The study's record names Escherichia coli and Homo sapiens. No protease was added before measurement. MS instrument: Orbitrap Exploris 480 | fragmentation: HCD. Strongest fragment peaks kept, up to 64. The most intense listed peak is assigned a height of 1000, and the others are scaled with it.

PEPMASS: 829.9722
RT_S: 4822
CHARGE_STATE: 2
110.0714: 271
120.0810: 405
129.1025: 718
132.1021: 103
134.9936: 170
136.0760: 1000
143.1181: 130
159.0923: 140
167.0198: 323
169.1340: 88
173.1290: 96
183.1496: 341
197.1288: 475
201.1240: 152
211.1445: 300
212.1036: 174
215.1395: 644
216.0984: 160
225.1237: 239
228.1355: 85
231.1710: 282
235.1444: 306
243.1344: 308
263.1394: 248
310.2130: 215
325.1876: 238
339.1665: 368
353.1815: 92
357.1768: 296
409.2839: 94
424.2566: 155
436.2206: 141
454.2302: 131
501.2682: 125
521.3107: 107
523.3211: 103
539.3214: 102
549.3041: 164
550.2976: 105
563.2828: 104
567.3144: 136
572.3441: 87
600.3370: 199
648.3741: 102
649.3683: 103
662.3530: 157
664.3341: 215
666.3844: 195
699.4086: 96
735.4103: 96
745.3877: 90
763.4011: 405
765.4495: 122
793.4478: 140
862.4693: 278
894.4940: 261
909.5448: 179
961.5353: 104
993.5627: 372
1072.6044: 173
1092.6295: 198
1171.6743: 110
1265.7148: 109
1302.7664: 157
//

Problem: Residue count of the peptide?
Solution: It contains 15 residues.

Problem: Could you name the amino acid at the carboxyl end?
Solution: Leucine or isoleucine, i.e. L/I.

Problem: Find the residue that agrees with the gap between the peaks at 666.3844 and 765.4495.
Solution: The gap comes to 99.0651. The residue that fits is valine (V), residue mass 99.0684.

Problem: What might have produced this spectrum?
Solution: EINPLVVTKDGVYVL [0.99]

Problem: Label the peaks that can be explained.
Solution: y1 132.1021 | imm Y 136.0760 | internal-VT-CO 173.1290 | internal-PL-CO 183.1496 | internal-VT 201.1240 | internal-PL 211.1445 | internal-NP 212.1036 | a2 215.1395 | b2-H2O 225.1237 | internal-IN 228.1355 | y2 231.1710 | internal-VY-CO 235.1444 | b2 243.1344 | internal-VY 263.1394 | internal-PLV 310.2130 | internal-INP 325.1876 | b3-H2O 339.1665 | b3 357.1768 | internal-PLVV 409.2839 | internal-NPLV 424.2566 | b4-H2O 436.2206 | b4 454.2302 | a5 539.3214 | b5-H2O 549.3041 | b5 567.3144 | b6-H2O 648.3741 | b6 666.3844 | b7 765.4495 | y7 793.4478 | y8 894.4940 | y9 993.5627 | y10 1092.6295 | b12 1265.7148 | y12 1302.7664